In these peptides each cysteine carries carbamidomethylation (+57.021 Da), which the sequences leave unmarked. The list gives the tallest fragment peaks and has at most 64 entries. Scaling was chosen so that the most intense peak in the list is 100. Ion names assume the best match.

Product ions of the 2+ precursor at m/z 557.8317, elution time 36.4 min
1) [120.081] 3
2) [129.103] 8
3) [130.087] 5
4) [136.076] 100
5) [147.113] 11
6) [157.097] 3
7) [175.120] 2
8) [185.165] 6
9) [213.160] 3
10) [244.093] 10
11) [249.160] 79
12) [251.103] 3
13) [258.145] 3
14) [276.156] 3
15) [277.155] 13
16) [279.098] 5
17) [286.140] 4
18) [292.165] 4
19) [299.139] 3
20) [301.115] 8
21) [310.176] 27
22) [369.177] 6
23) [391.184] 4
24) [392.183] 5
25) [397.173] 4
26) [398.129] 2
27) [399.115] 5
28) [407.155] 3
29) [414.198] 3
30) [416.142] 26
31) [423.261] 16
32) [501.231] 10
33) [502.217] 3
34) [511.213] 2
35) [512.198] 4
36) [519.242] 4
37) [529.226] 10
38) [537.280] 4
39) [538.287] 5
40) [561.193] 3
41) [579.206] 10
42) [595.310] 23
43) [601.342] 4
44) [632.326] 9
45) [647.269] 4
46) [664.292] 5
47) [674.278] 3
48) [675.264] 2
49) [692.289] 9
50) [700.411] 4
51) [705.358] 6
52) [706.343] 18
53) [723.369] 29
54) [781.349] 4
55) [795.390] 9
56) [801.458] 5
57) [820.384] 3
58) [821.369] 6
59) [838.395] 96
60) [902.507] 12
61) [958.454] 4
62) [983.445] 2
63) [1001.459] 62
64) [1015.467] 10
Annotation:
175.120 y1
601.342 y5
700.411 y6
801.458 y7
902.507 y8
213.160 b2
185.165 a2
Candidate sequences:
* VLTTVNQLAR (prob. 0.90)
Modified residues: none
Elemental formula: C48H87N15O15
Theoretical neutral mass: 1113.6506 Da
Precursor error: -1.6 ppm
Matched intensity: 5%
Backbone bonds with an ion: 5 of 9
Order not fixed by the main ion series: V1-L2, N6-A9
Probably co-isolated: VGYYLQDEK, charge 2, m/z 557.78; its peaks: y1 147.113, b2 157.097, y2 276.156, y3 391.184, y4 519.242, y5 632.326, y6 795.390, y7 958.454

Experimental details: Organism of origin: Moorella thermoacetica ATCC 39073. Sample details: strain: ATCC 39073. The digest was prepared with trypsin. MS instrument: Orbitrap Fusion Lumos | fragmentation: HCD.